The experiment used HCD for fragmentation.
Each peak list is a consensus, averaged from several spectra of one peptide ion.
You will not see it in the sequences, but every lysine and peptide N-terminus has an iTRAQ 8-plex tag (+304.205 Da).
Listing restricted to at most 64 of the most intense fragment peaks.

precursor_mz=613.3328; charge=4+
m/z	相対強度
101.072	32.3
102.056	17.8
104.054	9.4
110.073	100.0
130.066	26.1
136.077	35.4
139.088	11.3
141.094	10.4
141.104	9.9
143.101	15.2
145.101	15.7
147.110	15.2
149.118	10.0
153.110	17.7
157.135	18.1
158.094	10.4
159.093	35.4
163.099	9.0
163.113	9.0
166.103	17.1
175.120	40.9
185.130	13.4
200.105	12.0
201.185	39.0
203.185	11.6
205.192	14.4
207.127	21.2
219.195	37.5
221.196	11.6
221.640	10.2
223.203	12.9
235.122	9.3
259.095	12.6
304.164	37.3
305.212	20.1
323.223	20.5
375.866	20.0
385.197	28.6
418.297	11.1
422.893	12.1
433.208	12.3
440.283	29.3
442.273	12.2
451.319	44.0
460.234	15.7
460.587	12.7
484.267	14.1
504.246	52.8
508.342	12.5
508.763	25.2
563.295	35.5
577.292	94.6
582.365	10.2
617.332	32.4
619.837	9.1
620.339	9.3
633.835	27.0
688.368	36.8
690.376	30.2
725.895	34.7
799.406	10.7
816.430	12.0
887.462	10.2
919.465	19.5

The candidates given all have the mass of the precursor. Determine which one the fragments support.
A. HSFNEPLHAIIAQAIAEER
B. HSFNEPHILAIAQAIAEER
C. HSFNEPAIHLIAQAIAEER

Choice B, HSFNEPHILAIAQAIAEER.

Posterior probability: 0.99
Ions assigned:
- 110.073: H immonium
- 577.292: b7^2
- 504.246: y4
- 175.120: y1
- 304.164: y2
- 688.368: y6
- 725.895: b10^2
- 617.332: y5
- 101.072: Q immonium
- 690.376: b9^2
- 385.197: b7^3
- 633.835: b8^2
- 508.763: b6^2
- 207.127: int PH-CO
- 305.212: tag ion
- 919.465: b5
- 157.135: int LA-CO
- 102.056: E immonium
- 460.234: b5^2
- 484.267: b10^3
- 185.130: int LA
- 460.587: b9^3
- 259.095: int EE
- 433.208: y3
- 442.273: b1
- 422.893: b8^3
- 200.105: int AQ
- 816.430: y7
- 799.406: y7-NH3
- 158.094: y1-NH3
- 221.640: b1^2
- 887.462: y8
- 235.122: int PH